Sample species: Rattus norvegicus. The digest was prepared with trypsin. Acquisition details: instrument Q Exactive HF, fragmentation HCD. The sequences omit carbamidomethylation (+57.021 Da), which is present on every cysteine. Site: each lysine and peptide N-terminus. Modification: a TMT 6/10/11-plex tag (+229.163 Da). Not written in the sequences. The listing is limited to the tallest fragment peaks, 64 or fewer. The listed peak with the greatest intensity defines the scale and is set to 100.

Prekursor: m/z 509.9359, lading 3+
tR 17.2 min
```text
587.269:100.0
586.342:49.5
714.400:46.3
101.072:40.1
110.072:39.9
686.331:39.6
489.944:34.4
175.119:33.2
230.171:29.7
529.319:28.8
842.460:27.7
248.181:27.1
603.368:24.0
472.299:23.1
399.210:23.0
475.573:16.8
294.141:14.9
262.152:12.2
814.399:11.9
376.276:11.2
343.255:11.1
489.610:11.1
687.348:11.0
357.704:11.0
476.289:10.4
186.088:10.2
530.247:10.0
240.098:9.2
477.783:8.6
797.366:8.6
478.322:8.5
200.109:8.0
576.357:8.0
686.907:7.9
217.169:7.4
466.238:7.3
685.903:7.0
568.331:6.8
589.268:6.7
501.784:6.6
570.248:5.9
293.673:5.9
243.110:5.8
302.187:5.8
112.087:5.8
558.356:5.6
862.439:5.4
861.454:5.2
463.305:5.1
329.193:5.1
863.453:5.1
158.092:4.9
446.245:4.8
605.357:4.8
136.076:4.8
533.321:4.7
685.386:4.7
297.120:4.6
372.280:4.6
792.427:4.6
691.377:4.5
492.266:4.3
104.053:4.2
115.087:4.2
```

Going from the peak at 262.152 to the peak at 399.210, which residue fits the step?
A gap of 137.058 fits histidine (H), residue mass 137.059.

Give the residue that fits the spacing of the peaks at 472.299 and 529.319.
The step is 57.020; glycine (G) has residue mass 57.021 and matches it.

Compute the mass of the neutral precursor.
1526.786 Da, the result of (m/z minus 1.00728) times 3.

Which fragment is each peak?
175.119 = y1 +R, 262.152 = y2 +S, 399.210 = y3 +H, 200.109 = y3^2+, 530.247 = y4 +M, 587.269 = y5 +G, 294.141 = y5^2+, 814.399 = y7 +QV, 343.255 = b1 +L, 472.299 = b2 +E, 529.319 = b3 +G, 586.342 = b4 +G, 714.400 = b5 +Q, 842.460 = b6 +Q, 158.092 = y1-NH3, 570.248 = y5-NH3, 797.366 = y7-NH3, 568.331 = b4-H2O, 186.088 = int GQ, 243.110 = int GGQ, 101.072 = imm(Q), 104.053 = imm(M), 110.072 = imm(H), 112.087 = imm(R-NH3), 230.171 = tag ion

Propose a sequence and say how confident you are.
LEGGQQVGMHSR (0.99)